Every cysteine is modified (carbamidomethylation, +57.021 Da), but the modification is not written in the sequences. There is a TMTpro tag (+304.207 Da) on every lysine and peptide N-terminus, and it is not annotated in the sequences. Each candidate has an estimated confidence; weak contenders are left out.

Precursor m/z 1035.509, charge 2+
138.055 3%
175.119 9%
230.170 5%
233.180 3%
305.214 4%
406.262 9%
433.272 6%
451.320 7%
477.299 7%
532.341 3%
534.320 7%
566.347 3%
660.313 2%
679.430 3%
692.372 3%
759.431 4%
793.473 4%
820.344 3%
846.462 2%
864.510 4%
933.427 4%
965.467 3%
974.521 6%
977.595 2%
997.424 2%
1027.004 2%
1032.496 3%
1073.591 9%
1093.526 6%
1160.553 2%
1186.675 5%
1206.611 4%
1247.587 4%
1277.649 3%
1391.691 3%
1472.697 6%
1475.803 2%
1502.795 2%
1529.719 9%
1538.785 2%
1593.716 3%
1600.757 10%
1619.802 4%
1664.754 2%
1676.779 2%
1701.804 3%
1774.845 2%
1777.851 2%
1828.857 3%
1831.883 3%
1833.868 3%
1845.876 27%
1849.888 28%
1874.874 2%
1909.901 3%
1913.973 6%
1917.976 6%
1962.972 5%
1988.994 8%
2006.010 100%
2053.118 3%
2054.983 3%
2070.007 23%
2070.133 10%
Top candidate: TAGPQSQVLCGVMM(ox)DR 60% / TAGPQSQVLCGVM(ox)MDR 40%
The site of the modification is ambiguous.
Neutral mass: 2069.003 Da
Fragment matches for the leading candidate: [(175.119, "y(1)"), (997.424, "y(8)"), (1593.716, "y(14)"), (1664.754, "y(15)"), (406.262, "b(1)"), (477.299, "b(2)"), (534.320, "b(3)"), (759.431, "b(5)"), (846.462, "b(6)"), (974.521, "b(7)"), (1073.591, "b(8)"), (1186.675, "b(9)"), (1502.795, "b(12)"), (660.313, "y(6)-CH4SO"), (820.344, "y(7)-CH4SO"), (933.427, "y(8)-CH4SO"), (1032.496, "y(9)-CH4SO"), (1160.553, "y(10)-CH4SO"), (1247.587, "y(11)-CH4SO"), (1472.697, "y(13)-CH4SO"), (1529.719, "y(14)-CH4SO"), (1600.757, "y(15)-CH4SO"), (1027.004, "precursor-NH3^2"), (2070.007, "precursor"), (305.214, "intact tag")]

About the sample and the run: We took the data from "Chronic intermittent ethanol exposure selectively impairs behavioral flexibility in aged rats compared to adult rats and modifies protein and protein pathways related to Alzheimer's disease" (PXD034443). Sample from Rattus norvegicus. Recorded for this sample: material: hippocampus; time: young adult (8 weeks old at start); tmt mix: ethanol gavage and water gavage rats; fraction: 22. Digestion of the proteins employed trypsin. The peptides were measured on Q Exactive HF.